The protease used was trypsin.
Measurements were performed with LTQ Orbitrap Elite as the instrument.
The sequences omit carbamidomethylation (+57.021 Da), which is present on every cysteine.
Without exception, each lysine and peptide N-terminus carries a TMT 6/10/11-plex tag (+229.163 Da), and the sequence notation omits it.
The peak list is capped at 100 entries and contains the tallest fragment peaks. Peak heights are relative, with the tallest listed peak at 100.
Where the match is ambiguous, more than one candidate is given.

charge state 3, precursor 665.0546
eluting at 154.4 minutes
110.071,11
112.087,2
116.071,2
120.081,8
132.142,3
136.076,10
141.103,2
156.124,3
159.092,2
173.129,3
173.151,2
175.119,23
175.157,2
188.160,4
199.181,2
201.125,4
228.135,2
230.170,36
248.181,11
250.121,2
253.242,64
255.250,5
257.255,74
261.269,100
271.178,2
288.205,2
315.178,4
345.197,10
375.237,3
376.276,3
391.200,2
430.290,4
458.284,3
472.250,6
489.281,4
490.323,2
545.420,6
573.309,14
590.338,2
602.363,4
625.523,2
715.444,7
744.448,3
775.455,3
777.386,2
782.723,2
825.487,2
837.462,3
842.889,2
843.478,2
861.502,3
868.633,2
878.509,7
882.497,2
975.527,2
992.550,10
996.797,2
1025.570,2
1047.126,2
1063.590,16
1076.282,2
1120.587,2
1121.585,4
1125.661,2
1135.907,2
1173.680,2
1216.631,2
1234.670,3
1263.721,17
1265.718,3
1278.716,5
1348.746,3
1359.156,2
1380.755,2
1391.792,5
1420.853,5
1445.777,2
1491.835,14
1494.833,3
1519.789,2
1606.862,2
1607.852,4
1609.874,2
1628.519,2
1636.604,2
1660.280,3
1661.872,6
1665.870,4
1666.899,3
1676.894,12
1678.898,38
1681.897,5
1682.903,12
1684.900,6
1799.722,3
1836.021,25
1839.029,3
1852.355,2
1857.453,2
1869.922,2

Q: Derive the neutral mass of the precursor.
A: The expression (m/z − 1.00728) × 3 evaluates to 1992.142 Da.

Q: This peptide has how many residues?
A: Residue count: 13.

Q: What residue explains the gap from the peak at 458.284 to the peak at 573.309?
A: The gap equals 115.025 and corresponds to aspartate (D), which has a residue mass of 115.027.

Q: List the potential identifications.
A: DLDKANYLINSLR, probability 99%

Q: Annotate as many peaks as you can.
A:
* 112.087 = imm R-NH3
* 136.076 = imm Y
* 175.119 = y1
* 230.170 = whole tag
* 271.178 = y2-NH3
* 288.205 = y2
* 345.197 = b1
* 375.237 = y3
* 430.290 = a2
* 458.284 = b2
* 472.250 = y4-NH3
* 489.281 = y4
* 573.309 = b3
* 602.363 = y5
* 715.444 = y6
* 878.509 = y7
* 975.527 = y8-NH3
* 992.550 = y8
* 1063.590 = y9
* 1278.716 = b7
* 1391.792 = b8
* 1420.853 = y10

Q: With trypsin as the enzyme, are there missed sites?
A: 1: after K4.

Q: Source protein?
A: aldehyde dehydrogenase (NAD(+)) (MGAL_10B044664, A0A8B6CHV9), residues 293 to 305.

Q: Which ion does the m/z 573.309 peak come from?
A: The peak at m/z 573.309 is the ion b3, which here means the first 3 residues (DLD), charge 1+.